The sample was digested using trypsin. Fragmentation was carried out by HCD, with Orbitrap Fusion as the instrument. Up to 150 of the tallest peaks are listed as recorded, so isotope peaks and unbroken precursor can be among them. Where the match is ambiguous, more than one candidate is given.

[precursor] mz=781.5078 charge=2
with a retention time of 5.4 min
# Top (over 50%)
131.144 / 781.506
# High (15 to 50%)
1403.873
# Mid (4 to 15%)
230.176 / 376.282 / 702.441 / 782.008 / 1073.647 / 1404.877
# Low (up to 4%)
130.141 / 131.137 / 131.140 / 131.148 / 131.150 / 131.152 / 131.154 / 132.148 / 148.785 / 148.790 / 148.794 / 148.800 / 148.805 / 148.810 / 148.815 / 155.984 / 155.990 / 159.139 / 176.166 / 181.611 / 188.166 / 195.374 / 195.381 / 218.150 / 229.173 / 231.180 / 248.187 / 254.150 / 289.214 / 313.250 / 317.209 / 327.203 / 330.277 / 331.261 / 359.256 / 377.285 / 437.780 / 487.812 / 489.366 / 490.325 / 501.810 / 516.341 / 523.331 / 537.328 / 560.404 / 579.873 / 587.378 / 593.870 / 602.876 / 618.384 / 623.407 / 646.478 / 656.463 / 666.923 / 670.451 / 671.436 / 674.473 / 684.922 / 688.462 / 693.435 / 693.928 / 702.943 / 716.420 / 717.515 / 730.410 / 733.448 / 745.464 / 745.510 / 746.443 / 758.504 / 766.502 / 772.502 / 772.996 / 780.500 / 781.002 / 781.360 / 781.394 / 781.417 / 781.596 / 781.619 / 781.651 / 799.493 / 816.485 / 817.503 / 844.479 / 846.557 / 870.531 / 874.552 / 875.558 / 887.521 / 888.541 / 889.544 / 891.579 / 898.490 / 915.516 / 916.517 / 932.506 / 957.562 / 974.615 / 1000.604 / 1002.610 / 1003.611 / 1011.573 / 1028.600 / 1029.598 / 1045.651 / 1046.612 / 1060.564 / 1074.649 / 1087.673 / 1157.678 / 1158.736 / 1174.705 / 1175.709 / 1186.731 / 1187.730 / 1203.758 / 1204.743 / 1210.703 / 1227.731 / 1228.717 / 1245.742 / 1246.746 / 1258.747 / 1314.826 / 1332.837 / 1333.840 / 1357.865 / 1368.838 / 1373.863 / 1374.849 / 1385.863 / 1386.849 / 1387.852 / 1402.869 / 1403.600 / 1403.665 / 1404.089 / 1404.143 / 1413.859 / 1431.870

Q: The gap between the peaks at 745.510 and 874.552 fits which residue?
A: That is a gap of 129.042, so it matches glutamate (E) (residue mass 129.043).

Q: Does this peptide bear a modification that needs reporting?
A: Yes, list a TMT 6/10/11-plex tag on the N-terminus, a TMT 6/10/11-plex tag on K2 and a TMT 6/10/11-plex tag on K8.

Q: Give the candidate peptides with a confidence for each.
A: [TMT6plex]-SK[TMT6plex]AEQALK[TMT6plex]
Estimated confidence: near certain
Other possibilities: -

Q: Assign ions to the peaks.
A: reporter ion = 130.141, reporter ion = 131.137, reporter ion = 131.140, reporter ion = 131.144, reporter ion = 131.148, reporter ion = 131.150, reporter ion = 131.152, a1 = 289.214, b1 = 317.209, y1-NH3 = 359.256, y1 = 376.282, y1+i = 377.285, b4²⁺ = 437.780, y2 = 489.366, b5²⁺ = 501.810, b6²⁺ = 537.328, y3 = 560.404, b7²⁺ = 593.870, y7²⁺ = 623.407, a2 = 646.478, b2-H2O = 656.463, y4-H2O = 670.451, y4-NH3 = 671.436, b2 = 674.473, y4 = 688.462, a3 = 717.515, b3 = 745.510, p-H2O²⁺ = 772.502, p²⁺ = 781.506, y5-H2O = 799.493, y5 = 817.503, a4 = 846.557, y6-H2O = 870.531, b4 = 874.552, b4+i = 875.558, y6 = 888.541, y6+i = 889.544, a5 = 974.615, b5 = 1002.610, b5+i = 1003.611, a6 = 1045.651, b6 = 1073.647, b6+i = 1074.649, a7 = 1158.736, b7 = 1186.731, b7+i = 1187.730